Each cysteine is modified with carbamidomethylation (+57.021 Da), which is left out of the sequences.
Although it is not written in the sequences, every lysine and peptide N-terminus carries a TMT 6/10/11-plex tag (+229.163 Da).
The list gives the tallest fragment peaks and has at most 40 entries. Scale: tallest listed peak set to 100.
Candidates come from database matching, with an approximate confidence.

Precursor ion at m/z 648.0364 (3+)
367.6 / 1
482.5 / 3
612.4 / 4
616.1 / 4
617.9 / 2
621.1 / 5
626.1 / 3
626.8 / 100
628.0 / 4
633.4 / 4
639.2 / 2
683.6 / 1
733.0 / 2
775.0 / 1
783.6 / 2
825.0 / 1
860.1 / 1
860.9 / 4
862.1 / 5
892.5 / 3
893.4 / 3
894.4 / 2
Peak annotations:
y4++ 482.5
y8++ 733.0
y9++ 783.6
Assignment: M(ox)TVCLETEKK
Probability: 0.90
PTMs: oxidation on M1; Chemical formula: C75[13C]12H151N16[15N]3O25S2; Share of listed intensity explained: 5%; Organism: Homo sapiens; Neutral mass: 1941.087 Da; Order not shown by the fragments: V3-E6, T7-K10

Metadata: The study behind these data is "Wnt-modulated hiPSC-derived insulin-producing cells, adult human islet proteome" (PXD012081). The biological material was derived from Homo sapiens. The sample: run type: fraction series; material: hiPSC-derived pancreatic endocrine cells and adult pancreatic islets (mixed in TMT pool); extract: basic pH reversed-phase peptide fraction. Proteolysis: trypsin. Fragmentation: CID; instrument: Orbitrap Fusion. Expect fragment mass errors of up to 0.5 m/z.